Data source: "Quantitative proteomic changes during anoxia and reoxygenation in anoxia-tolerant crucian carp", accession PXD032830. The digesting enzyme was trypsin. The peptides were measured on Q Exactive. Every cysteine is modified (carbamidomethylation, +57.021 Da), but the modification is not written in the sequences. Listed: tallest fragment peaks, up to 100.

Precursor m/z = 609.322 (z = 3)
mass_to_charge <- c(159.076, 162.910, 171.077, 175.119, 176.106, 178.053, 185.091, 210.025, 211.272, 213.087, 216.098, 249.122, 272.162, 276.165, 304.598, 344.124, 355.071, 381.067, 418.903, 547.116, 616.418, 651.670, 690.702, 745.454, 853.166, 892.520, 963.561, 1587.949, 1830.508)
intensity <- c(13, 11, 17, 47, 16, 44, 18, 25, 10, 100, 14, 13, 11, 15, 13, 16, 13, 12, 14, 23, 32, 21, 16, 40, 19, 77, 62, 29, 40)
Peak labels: 159.08 is b2, 175.12 is y1, 272.16 is b3, 344.12 is internal PDM, 616.42 is y5, 745.45 is y6, 892.52 is y7, 963.56 is y8
Best hit: TGLFTPDMAFETIVKR
Est. probability: 0.90
Not ruled out: -
Theoretical neutral mass: 1824.9444 Da; Bond coverage: 7 of 15; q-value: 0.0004; Neutral mass: 1824.944 Da